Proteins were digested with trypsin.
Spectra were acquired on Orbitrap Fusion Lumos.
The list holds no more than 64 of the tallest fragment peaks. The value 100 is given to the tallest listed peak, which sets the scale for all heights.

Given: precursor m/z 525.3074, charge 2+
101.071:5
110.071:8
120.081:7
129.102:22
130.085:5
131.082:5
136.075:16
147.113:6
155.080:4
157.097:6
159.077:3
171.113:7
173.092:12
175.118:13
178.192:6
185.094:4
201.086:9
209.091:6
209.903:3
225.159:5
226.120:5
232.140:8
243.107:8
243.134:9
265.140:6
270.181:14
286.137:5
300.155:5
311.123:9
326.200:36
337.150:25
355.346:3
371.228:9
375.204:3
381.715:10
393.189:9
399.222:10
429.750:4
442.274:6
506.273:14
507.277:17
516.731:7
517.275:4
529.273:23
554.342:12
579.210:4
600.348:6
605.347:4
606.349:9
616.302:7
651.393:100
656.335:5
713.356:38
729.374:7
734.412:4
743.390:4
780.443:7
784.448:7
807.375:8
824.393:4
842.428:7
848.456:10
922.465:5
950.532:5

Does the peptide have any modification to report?
Negative.

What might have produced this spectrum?
VGLEPPPGKR
Certainty: very strong

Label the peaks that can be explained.
129.102: a2+ | 157.097: b2+ | 175.118: y1+ | 270.181: b3+ | 300.155: internal GLE | 326.200: y6++ | 371.228: a4+ | 381.715: y7-H2O++ | 399.222: b4+ | 554.342: y5+ | 651.393: y6+ | 780.443: y7+ | 950.532: y9+

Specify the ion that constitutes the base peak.
Ion y6+ is the peak at m/z 651.393: the last 6 residues (PPPGKR), charge 1+.